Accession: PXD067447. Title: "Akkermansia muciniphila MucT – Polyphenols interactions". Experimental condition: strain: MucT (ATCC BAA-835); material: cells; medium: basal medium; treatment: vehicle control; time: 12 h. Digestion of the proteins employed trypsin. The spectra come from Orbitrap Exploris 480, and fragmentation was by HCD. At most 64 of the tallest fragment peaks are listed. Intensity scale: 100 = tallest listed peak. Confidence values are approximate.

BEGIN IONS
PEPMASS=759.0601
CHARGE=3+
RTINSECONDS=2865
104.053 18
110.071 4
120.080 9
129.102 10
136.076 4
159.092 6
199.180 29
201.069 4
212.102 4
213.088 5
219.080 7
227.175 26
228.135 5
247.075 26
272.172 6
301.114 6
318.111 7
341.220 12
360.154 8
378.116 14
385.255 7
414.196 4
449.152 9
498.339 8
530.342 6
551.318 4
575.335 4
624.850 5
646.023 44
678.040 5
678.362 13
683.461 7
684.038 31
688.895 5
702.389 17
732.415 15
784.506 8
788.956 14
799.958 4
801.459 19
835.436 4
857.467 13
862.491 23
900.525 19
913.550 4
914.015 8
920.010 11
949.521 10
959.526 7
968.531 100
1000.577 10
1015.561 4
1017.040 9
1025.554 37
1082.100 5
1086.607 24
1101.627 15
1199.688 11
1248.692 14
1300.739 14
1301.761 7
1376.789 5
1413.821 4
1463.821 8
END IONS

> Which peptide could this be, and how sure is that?
MDMAIDNALTLWVVGDQVRK
Estimated confidence: 99%

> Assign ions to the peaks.
imm M at 104.05, y1-H2O at 129.10, imm W at 159.09, a2 at 219.08, b2 at 247.08, internal DNA at 301.11, internal DMA at 318.11, b3 at 378.12, y3-NH3 at 385.26, internal AIDN at 414.20, b4 at 449.15, y4 at 530.34, y6 at 702.39, y14^2 at 799.96, y7 at 801.46, y15^2 at 857.47, y8 at 900.53, y16^2 at 914.02, y17^2 at 949.52, y9 at 1086.61, y10 at 1199.69, y11 at 1300.74, y12 at 1413.82